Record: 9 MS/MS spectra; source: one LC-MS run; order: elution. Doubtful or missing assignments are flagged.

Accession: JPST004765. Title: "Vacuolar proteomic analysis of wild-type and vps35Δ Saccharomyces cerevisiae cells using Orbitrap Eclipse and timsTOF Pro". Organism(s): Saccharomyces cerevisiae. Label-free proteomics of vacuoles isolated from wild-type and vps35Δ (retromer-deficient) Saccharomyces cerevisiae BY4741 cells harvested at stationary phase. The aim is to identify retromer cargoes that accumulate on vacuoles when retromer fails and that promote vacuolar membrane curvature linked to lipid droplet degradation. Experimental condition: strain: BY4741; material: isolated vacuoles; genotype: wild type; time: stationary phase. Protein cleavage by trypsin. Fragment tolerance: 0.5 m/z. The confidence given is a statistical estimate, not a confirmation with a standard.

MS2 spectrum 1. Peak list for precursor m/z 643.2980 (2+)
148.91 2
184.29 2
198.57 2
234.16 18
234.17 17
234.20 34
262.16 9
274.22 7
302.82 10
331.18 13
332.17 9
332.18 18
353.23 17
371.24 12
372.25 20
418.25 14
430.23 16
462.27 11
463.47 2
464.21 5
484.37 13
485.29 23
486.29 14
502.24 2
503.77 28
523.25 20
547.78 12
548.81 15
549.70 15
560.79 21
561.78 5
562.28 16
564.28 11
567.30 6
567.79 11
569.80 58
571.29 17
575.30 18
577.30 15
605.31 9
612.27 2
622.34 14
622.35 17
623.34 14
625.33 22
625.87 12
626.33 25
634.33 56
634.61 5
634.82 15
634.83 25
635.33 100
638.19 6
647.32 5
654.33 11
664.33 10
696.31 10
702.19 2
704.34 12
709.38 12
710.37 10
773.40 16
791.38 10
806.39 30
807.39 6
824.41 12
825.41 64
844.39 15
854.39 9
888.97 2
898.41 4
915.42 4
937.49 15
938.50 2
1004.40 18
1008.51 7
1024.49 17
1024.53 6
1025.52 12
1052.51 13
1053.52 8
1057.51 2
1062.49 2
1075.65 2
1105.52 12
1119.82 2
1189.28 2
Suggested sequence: FNSIDSHNHSK
Certainty: very high, 99%
Also possible: none
Mods: none; Protein: Calcium-transporting ATPase 2 (PMC1, P38929); Protein's organism: Saccharomyces cerevisiae; Observed mass: 1284.581 Da; Stretches of unproven order: S10-K11
Peak annotations:
mz,ion
371.24,y3
485.29,y4
622.35,y5
709.38,y6
824.41,y7
937.49,y8
1024.49,y9
569.80,y10^2+
262.16,b2
462.27,b4
577.30,b5
664.33,b6
915.42,b8
1052.51,b9
353.23,y3-H2O
605.31,y5-NH3
806.39,y7-H2O
331.18,b3-H2O
332.18,b3-NH3
647.32,b6-NH3
898.41,b8-NH3
773.40,a7
234.16,y2 or a2
634.33,parent-H2O^2+
938.50,y8 13C
1053.52,b9 13C

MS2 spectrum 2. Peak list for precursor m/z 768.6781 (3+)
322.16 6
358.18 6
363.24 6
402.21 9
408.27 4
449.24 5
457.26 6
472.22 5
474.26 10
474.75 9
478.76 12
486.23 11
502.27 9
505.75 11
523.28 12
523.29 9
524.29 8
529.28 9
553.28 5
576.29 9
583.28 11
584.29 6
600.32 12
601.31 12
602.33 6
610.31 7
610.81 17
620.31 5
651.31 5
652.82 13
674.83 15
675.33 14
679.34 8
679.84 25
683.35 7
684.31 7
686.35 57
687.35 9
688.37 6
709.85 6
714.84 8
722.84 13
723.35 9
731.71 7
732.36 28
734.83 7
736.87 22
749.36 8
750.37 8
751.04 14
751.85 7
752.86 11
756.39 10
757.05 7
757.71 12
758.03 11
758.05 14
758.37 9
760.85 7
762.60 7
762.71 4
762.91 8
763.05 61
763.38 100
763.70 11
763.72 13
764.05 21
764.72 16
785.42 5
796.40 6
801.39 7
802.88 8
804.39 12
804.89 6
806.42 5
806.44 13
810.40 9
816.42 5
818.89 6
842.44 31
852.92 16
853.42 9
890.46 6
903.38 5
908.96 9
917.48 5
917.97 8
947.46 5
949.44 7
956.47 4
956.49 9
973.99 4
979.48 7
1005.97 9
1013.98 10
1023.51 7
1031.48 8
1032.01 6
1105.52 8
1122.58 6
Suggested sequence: NENNKPSYTGNENGVYDNFK
Certainty: very high, 99%
Also possible: none
Mods: none; Protein: Calcium-transporting ATPase 2 (PMC1, P38929); Protein's organism: Saccharomyces cerevisiae; Observed mass: 2303.012 Da; Stretches of unproven order: N1-N3, S7-Y8, T9-G10, F19-K20
Peak annotations:
mz,ion
408.27,y3
523.28,y4
686.35,y5
785.42,y6
842.44,y7
956.49,y8
478.76,y8^2+
804.39,y14^2+
852.92,y15^2+
973.99,y17^2+
358.18,b3
472.22,b4
947.46,b8
474.26,b8^2+
1105.52,b10
553.28,b10^2+
610.31,b11^2+
674.83,b12^2+
1005.97,b18^2+
583.28,b5-NH3
600.32,b5 or y10^2+
679.34,y12^2+ or b6-H2O
763.05,parent-H2O^3+
687.35,y5 13C

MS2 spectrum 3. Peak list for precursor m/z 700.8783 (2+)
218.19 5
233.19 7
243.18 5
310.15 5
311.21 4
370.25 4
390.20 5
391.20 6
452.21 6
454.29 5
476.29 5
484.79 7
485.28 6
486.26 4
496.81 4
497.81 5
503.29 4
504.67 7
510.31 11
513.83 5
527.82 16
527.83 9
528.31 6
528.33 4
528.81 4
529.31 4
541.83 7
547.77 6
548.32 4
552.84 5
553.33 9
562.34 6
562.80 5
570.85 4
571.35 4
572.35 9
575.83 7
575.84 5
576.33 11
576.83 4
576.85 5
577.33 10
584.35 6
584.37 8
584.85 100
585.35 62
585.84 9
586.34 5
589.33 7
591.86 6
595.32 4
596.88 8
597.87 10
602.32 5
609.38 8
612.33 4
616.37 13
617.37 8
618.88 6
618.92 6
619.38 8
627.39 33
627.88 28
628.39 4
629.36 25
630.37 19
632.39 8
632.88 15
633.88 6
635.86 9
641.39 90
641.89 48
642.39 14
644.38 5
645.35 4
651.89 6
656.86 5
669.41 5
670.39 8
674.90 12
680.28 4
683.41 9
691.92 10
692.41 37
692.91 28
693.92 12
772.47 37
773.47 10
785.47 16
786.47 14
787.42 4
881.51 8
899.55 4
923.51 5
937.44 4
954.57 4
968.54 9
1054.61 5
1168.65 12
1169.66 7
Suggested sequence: LSSSQLRPNANIT
Certainty: very high, 99%
Also possible: none
Mods: none; Protein: Low-affinity phosphate transporter PHO91 (PHO91, P27514); Protein's organism: Saccharomyces cerevisiae; Observed mass: 1399.742 Da; Stretches of unproven order: L1-Q5, P8-A10
Peak annotations:
mz,ion
233.19,y2
629.36,y6
785.47,y7
503.29,b5
616.37,b6
772.47,b7
1054.61,b10
527.82,b10^2+
1168.65,b11
584.85,b11^2+
641.39,b12^2+
612.33,y6-NH3
881.51,y8-NH3
485.28,b5-H2O
691.92,parent-H2O^2+
773.47,b7 13C
1169.66,b11 13C

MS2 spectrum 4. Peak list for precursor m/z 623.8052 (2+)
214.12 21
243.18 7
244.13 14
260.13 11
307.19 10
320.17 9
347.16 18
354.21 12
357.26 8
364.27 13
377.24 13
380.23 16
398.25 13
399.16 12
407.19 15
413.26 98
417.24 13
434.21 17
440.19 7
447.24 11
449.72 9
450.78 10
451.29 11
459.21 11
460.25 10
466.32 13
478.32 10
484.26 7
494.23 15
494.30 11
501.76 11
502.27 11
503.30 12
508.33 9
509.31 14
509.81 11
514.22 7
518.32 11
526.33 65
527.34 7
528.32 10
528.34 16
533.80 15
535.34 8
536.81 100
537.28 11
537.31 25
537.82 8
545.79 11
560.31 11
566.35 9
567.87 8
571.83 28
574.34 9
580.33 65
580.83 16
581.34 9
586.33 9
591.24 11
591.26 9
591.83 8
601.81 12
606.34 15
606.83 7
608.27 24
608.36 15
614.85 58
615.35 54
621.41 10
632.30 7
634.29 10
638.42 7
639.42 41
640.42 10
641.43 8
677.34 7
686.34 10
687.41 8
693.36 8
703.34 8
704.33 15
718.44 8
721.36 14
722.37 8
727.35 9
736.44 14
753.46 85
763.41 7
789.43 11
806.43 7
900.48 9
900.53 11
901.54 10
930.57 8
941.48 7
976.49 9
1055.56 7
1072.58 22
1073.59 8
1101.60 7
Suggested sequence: SSGDFNLLHEK
Certainty: very high, 99%
Also possible: none
Mods: none; Protein: Nuclear protein localization protein 4 (NPL4, P33755); Protein's organism: Saccharomyces cerevisiae; Observed mass: 1245.596 Da; Stretches of unproven order: G3-D4, H9-K11
Peak annotations:
mz,ion
413.26,y3
526.33,y4
639.42,y5
753.46,y6
377.24,y6^2+
900.53,y7
450.78,y7^2+
1072.58,y9
536.81,y9^2+
580.33,y10^2+
347.16,b4
494.23,b5
608.27,b6
721.36,b7
509.31,y4-NH3
621.41,y5-H2O
736.44,y6-NH3
1055.56,y9-NH3
214.12,b3-H2O
591.24,b6-NH3
703.34,b7-H2O
704.33,b7-NH3
806.43,a8
508.33,y4-H2O or y8^2+
614.85,parent-H2O^2+
527.34,y4 13C
640.42,y5 13C
722.37,b7 13C
1073.59,y9 13C

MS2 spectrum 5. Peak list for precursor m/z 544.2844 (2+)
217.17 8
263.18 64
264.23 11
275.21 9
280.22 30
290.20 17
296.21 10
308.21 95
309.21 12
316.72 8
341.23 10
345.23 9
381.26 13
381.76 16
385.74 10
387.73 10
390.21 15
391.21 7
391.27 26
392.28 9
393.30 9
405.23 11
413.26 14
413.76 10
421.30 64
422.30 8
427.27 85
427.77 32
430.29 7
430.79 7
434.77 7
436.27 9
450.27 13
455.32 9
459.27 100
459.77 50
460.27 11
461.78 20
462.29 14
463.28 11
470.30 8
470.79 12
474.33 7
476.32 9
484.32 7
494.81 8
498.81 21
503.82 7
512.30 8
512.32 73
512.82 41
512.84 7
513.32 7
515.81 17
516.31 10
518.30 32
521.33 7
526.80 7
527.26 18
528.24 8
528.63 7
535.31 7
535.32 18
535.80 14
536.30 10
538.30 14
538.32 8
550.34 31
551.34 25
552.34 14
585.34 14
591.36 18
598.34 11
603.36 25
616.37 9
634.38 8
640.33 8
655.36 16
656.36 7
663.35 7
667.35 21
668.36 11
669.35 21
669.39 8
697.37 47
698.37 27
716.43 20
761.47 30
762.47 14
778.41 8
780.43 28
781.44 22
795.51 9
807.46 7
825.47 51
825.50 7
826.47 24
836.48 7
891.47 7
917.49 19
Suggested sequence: GLHLEM(ox)KPF
Certainty: very high, 99%
Also possible: none
Mods: oxidation on M6; Protein: NADPH-dependent 1-acyldihydroxyacetone phosphate reductase (AYR1, P40471); Protein's organism: Saccharomyces cerevisiae; Observed mass: 1086.554 Da; Stretches of unproven order: P8-F9
Peak annotations:
mz,ion
263.18,y2
391.27,y3
538.30,y4
667.35,y5
780.43,y6
917.49,y7
459.27,y7^2+
515.81,y8^2+
308.21,b3
421.30,b4
550.34,b5
697.37,b6
825.47,b7
521.33,y4-NH3
290.20,b3-H2O
807.46,b7-H2O
280.22,a3
535.32,parent-H2O^2+
392.28,y3 13C
422.30,b4 13C
668.36,y5 13C
698.37,b6 13C

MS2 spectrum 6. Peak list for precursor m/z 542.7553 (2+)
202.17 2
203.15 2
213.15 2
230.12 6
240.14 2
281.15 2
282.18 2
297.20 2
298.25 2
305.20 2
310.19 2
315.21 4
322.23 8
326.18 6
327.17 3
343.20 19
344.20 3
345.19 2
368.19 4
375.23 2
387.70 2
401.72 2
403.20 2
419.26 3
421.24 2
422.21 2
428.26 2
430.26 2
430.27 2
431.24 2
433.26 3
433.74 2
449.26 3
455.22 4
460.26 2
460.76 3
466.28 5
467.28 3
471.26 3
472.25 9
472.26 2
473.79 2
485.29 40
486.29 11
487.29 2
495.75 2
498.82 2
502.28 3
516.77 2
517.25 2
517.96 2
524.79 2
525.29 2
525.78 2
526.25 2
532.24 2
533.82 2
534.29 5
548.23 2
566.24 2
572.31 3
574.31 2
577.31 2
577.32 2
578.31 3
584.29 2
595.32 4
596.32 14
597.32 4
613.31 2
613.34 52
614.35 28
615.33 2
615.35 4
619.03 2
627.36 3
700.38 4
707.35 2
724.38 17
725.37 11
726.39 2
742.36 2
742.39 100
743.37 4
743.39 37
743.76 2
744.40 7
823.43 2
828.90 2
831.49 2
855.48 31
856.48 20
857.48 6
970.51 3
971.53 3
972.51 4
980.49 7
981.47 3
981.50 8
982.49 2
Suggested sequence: NDLEQYRF
Certainty: very high, 99%
Also possible: none
Mods: none; Protein: V-type proton ATPase subunit a, vacuolar isoform (VPH1, P32563); Protein's organism: Saccharomyces cerevisiae; Observed mass: 1083.496 Da; Stretches of unproven order: R7-F8
Peak annotations:
mz,ion
322.23,y2
485.29,y3
613.34,y4
742.39,y5
855.48,y6
970.51,y7
230.12,b2
343.20,b3
472.25,b4
305.20,y2-NH3
596.32,y4-NH3
724.38,y5-H2O
326.18,b3-NH3
455.22,b4-NH3
202.17,a2
315.21,a3
572.31,a5
486.29,y3 13C
597.32,y4-NH3 13C
614.35,y4 13C
743.37,y5 13C
856.48,y6 13C

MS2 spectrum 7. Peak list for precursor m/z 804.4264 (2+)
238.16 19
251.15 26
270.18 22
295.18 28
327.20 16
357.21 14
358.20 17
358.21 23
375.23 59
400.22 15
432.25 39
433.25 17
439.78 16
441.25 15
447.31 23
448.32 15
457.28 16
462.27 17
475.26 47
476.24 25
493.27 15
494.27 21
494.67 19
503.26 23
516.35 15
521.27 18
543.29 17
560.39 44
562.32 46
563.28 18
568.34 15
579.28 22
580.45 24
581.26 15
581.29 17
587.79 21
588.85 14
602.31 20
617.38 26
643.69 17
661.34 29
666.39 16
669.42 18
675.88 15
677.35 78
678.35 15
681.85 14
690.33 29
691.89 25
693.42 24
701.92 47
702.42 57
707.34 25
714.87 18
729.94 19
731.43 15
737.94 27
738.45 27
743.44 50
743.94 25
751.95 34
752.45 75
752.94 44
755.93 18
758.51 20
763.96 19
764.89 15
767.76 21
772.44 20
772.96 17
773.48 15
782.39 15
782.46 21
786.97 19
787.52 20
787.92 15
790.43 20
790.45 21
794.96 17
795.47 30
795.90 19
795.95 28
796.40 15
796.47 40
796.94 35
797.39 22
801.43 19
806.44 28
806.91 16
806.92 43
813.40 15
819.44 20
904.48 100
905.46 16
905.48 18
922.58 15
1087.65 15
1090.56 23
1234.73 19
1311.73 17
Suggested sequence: VPIHIVQELM(ox)GPATS
Certainty: moderate, 65%
Also possible: other [very low, 35%]
Observed mass: 1606.838 Da
Peak annotations:
mz,ion
375.23,y4
432.25,y5
579.28,y6
447.31,b4
560.39,b5
787.52,b7
751.95,b14^2+
357.21,y4-H2O
795.47,parent-H2O^2+

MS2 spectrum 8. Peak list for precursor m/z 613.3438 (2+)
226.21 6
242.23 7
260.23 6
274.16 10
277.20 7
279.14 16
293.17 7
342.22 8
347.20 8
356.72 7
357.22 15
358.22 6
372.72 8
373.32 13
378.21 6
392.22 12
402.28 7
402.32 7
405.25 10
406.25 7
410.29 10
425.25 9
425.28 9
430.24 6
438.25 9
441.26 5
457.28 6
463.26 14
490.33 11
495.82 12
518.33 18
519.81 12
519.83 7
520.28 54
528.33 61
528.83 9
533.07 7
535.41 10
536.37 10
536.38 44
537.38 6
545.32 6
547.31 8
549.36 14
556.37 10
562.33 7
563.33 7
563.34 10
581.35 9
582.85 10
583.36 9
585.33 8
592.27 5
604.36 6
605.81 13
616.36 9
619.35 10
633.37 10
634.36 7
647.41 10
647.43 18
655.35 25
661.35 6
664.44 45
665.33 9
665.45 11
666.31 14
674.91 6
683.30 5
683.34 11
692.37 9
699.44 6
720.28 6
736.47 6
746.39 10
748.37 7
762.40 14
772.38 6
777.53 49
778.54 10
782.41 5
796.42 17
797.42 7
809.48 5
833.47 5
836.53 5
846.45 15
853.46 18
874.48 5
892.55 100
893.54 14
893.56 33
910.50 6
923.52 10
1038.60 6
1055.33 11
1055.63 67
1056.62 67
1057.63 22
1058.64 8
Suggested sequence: AVYDLQYILK
Certainty: very high, 99%
Also possible: none
Mods: none; Protein: Vacuolar calcium ion transporter (VCX1, Q99385); Protein's organism: Saccharomyces cerevisiae; Observed mass: 1224.673 Da; Stretches of unproven order: A1-V2, L9-K10
Peak annotations:
mz,ion
260.23,y2
373.32,y3
536.38,y4
664.44,y5
777.53,y6
892.55,y7
1055.63,y8
528.33,y8^2+
562.33,b5
853.46,b7
242.23,y2-H2O
518.33,y4-H2O
647.43,y5-NH3
874.48,y7-H2O
1038.60,y8-NH3
604.36,parent-H2O^2+
537.38,y4 13C
665.33,y5 13C
778.54,y6 13C
893.54,y7 13C

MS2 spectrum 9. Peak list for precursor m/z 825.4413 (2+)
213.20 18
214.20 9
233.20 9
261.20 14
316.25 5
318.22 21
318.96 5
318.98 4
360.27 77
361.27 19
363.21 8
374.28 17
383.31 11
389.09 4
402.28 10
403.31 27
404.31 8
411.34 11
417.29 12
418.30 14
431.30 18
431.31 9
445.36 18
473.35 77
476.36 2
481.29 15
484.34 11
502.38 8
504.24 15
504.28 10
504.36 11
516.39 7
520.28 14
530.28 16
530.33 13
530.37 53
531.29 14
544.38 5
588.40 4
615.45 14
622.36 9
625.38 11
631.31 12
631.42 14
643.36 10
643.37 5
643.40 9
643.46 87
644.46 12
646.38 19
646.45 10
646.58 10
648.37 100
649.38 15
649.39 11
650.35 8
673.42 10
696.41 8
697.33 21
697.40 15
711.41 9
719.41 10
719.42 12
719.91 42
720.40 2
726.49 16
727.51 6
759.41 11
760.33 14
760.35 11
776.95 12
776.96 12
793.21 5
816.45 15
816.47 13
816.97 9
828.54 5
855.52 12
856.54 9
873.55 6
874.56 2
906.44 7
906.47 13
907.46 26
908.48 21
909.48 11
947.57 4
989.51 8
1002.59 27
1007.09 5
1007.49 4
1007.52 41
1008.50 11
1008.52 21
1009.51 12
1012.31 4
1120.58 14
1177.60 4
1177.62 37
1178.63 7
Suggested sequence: VIFLGLTEEPAADFK
Certainty: very high, 99%
Also possible: none
Mods: none; Protein: Vesicle-associated membrane protein-associated protein SCS2 (SCS2, P40075); Protein's organism: Saccharomyces cerevisiae; Observed mass: 1648.868 Da; Stretches of unproven order: V1-I2, P10-K15
Peak annotations:
mz,ion
648.37,y6
906.47,y8
1007.52,y9
504.24,y9^2+
1120.58,y10
1177.62,y11
719.42,y13^2+
213.20,b2
360.27,b3
473.35,b4
530.37,b5
643.46,b6
873.55,b8
1002.59,b9
631.31,y6-NH3
759.41,y7-H2O
989.51,y9-H2O
625.38,b6-H2O
726.49,b7-H2O
855.52,b8-H2O
445.36,a4
502.38,a5
615.45,a6
816.45,parent-H2O^2+
361.27,b3 13C
531.29,b5 13C
644.46,b6 13C
649.38,y6 13C
874.56,b8 13C
1008.50,y9 13C
1178.63,y11 13C